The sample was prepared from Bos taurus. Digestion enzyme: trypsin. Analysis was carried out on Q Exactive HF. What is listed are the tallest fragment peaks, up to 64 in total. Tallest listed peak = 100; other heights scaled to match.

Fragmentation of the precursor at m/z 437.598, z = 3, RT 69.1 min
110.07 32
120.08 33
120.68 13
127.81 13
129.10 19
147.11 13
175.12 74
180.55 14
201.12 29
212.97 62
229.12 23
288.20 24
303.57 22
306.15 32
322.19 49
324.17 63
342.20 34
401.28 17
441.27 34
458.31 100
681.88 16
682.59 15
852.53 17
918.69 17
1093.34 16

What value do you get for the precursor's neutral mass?
1309.772 Da, obtained as 3 × (m/z − 1.00728).

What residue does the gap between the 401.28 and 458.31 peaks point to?
Subtraction gives 57.03, which matches the residue mass of glycine (G) (57.02).

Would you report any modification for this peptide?
Modifications to report: none.

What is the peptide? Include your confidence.
IDIVINNAGILR, probability 99%

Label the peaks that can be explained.
175.12 [y1], 201.12 [a2], 229.12 [b2], 288.20 [y2], 342.20 [b3], 401.28 [y3], 441.27 [b4], 458.31 [y4]

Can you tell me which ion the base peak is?
The peak at m/z 458.31 is y4: the last 4 residues (GILR), charge 1+.

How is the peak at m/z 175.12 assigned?
Ion y1 is the peak at m/z 175.12: the last residue (R), charge 1+.

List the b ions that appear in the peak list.
b2, b3 and b4.